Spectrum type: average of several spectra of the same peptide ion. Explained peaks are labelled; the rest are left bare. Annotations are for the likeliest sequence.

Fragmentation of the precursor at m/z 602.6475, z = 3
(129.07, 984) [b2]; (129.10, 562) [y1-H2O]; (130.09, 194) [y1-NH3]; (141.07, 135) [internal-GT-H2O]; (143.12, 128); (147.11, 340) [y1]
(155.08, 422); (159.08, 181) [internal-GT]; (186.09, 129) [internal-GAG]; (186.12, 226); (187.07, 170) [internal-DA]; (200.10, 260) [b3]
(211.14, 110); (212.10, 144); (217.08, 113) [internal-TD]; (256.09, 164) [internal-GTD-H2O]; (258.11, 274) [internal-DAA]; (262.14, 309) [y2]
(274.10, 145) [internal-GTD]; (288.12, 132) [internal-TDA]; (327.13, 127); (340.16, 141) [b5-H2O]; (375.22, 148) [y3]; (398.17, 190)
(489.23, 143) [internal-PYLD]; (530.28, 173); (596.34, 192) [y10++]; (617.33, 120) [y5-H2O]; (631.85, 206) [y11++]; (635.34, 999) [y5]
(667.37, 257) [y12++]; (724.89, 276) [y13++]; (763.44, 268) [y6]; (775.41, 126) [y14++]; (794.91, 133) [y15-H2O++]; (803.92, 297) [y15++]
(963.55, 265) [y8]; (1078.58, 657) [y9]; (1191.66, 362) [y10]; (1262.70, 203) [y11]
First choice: AGAGTDAAIDSLKPYLDK [leaning]; AGAGTDAAIDSIKPYLDK [doubtful]

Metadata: Species sampled: Escherichia coli. The technique used to fragment the peptides was HCD.